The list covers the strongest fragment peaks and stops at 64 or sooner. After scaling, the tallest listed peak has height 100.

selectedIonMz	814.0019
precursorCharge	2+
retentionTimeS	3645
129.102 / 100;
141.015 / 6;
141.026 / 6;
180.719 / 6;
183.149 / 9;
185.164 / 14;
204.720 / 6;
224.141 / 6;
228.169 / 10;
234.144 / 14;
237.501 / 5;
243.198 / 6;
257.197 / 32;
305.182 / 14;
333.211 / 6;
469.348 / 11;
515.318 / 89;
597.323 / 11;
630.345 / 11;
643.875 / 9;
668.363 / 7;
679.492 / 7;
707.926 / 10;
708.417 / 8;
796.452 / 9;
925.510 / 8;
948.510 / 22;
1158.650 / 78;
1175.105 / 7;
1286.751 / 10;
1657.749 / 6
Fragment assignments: 234.144 -> y2 +SK, 333.211 -> y3 +V, 948.510 -> y8, 1158.650 -> y10 +PL, 1286.751 -> y11 +K, 643.875 -> y11++, 707.926 -> y12++ +K, 469.348 -> b4, 679.492 -> b6 +PL, 129.102 -> y1-H2O, 185.164 -> a2
Putative IDs:
1) LVKKPLPQVQYVSK (probable, 90%)
Elemental formula: C77H131N19O19 | Theoretical neutral mass: 1625.9869 Da | Precursor error: +1.5 ppm | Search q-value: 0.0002

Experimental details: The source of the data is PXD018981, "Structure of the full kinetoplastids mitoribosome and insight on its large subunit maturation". The study's record names Leishmania tarentolae and Trypanosoma cruzi cruzi. Digestion protease: trypsin. The instrument used was Q Exactive.